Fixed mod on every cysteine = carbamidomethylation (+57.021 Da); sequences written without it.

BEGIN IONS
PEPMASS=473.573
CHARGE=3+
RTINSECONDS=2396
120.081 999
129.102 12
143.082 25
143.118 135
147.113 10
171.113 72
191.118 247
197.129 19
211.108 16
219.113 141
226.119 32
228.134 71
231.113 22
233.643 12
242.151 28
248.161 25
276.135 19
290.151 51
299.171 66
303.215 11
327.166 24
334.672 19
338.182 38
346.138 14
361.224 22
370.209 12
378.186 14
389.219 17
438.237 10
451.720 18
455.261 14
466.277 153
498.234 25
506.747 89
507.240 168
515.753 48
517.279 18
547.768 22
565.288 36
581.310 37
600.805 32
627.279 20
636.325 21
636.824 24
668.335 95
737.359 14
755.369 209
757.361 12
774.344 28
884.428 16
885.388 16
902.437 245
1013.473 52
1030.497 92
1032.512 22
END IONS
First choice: FAAVQFSSDYRK [99%]
Mods: none
Formula: C65H95N17O19
Monoisotopic mass: 1417.6990 Da
Matched intensity: 90%
Backbone bonds with an ion: 11 of 11
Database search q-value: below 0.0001
Neutral mass: 1417.697 Da
Peak labels: 120.08 [F immonium], 191.12 [a2], 902.44 [y7], 755.37 [y6], 507.24 [y8-NH3 2+], 466.28 [y3], 219.11 [b2], 143.12 [internal AV-CO], 668.34 [y5], 1030.50 [y8], 506.75 [y8-H2O 2+], 171.11 [internal AV], 228.13 [internal VQ], 299.17 [internal AVQ], 1013.47 [y8-NH3], 290.15 [b3], 515.75 [y8 2+], 581.31 [y4], 565.29 [y9 2+], 600.81 [y10 2+], 242.15 [internal AAV], 143.08 [internal AA], 636.82 [y11 2+ 13C], 361.22 [a4], 636.33 [y11 2+], 276.14 [internal QF], 334.67 [y5 2+], 451.72 [y7 2+], 517.28 [b5], 389.22 [b4], 884.43 [y7-H2O], 737.36 [y6-H2O], 378.19 [y6 2+], 129.10 [y1-H2O], 370.21 [internal AAVQ], 233.64 [y3 2+], 303.22 [y2], 147.11 [y1]

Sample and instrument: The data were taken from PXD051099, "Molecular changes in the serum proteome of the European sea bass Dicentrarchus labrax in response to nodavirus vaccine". Sample organism: Dicentrarchus labrax. Conditions of this sample: material: blood serum. Digestion of the proteins employed trypsin. The instrument used was Orbitrap Exploris 480.